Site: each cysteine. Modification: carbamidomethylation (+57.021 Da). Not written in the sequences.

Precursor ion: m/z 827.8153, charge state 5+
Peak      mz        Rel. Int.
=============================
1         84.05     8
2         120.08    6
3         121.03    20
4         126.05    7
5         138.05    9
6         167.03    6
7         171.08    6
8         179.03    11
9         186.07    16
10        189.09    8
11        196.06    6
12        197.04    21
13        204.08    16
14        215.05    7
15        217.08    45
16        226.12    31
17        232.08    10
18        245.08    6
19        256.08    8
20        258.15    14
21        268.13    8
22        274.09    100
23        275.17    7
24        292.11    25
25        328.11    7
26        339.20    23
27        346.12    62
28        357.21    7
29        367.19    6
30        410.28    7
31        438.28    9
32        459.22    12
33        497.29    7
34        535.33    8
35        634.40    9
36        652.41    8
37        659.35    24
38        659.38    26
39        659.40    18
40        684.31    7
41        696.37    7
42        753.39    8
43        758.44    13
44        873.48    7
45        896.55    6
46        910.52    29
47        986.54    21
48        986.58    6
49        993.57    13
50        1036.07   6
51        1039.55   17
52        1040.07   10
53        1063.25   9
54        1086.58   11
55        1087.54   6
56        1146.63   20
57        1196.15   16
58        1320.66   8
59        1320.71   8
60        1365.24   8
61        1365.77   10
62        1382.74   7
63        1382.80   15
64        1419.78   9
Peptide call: TDELPQLVTLPHPNLHGPEILDVPSTVQK with O-linked sugar of composition HexNAc1Hex1NeuAc2 (+947.323 Da); the site is not settled, fairly confident, 90%
Neutral mass: 4134.040 Da
Fragment assignments:
84.05 → imm E-18
138.05 → HexNAc fragment
186.07 → HexNAc-H2O
189.09 → a2
204.08 → HexNAc
217.08 → b2
226.12 → int PQ
245.08 → int DE
258.15 → y2-17
274.09 → NeuAc-H2O
275.17 → y2
292.11 → NeuAc
328.11 → b3-18
339.20 → int LPQ
346.12 → b3
357.21 → y3-17
659.38 → y6
684.31 → b6
758.44 → y7
873.48 → y8
910.52 → y25^3
986.54 → y9
1039.55 → y19^2
1063.25 → Y0^3
1146.63 → y21^2
1196.15 → y22^2
1365.24 → y25^2
1382.74 → y13

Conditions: The sample analysed here came from Homo sapiens. Experimental condition: strain: TIG-120; material: dermal fibroblast cells. Enzymatic digestion was performed using trypsin. Measurements were performed with TripleTOF 5600 as the instrument.